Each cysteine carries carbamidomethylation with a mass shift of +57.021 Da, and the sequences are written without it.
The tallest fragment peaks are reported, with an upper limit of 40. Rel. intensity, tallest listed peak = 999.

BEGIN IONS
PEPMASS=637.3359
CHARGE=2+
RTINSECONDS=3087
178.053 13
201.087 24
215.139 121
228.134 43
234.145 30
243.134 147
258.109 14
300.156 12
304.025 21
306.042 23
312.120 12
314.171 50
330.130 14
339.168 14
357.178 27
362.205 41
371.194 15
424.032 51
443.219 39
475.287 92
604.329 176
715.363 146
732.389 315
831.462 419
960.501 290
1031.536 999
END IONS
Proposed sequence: LEAQ(+0.98)VQELQSK [high, 99%]
Modifications: deamidation on Q4
Theoretical neutral mass: 1272.6561 Da
Mass error: +0.9 ppm
Cleavages seen: 8 of 10
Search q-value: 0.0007
Source protein: Myosin-11 (MYH11, P35749)
Explained peaks: y2 234.15, y3 362.21, y4 475.29, y5 604.33, y6 732.39, y7 831.46, y8 960.50, y9 1031.54, b2 243.13, b3 314.17, b4 443.22, y6-17 715.36, a2 215.14, internal EA 201.09, internal VQ 228.13, internal QE 258.11, internal AQ(+0.98)V 300.16, internal EAQ(+0.98)-18 312.12, internal EAQ(+0.98) 330.13, internal Q(+0.98)VQ 357.18, internal QEL 371.19

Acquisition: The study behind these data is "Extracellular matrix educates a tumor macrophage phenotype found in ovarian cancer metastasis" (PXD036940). The specimen is from Homo sapiens. Sample conditions: clinical group: ovarian cancer metastasis; extract: ECM enrichment, urea solubilization, trypsin digest. enzyme=trypsin. Source instrument: Q Exactive.